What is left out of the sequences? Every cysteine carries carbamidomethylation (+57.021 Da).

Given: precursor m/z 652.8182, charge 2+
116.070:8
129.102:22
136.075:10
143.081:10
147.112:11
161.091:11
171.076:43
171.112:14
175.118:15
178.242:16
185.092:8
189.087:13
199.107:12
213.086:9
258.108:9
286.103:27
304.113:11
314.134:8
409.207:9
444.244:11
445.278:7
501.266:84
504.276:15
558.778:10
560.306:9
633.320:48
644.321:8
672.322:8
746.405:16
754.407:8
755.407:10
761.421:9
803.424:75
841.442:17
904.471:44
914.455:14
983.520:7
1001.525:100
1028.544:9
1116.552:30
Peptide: STDPTGIETVER - 99%
Modified residues: none | Bond coverage: 8 of 11 | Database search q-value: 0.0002 | Cleavage: one end was not made by the enzyme
Fragment assignments:
ion	m/z
y9	1001.53
y9^2	501.27
y7	803.42
y5	633.32
y8	904.47
b2-H2O	171.08
y10	1116.55
b3-H2O	286.10
y6	746.41
y4	504.28
y1	175.12
int(GI)	171.11
b2	189.09
int(PT)	199.11
a2	161.09
b3	304.11
y10^2	558.78
int(DP)	213.09
int(DP-CO)	185.09
int(TDP)	314.13
a7	644.32
b7	672.32
y9-H2O	983.52

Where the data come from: The sample comes from Prevotella intermedia ATCC 25611 = DSM 20706. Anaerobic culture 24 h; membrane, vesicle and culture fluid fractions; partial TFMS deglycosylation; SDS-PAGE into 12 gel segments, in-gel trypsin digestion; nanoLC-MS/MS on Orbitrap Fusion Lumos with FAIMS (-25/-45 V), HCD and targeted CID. Conditions of this sample: strain: ATCC 25611; medium: brain-heart infusion and tryptic soy broth with hemin, vitamin K and cysteine; time: 24 h growth. Proteolytic enzyme: trypsin. Measured on Orbitrap Fusion Lumos (HCD).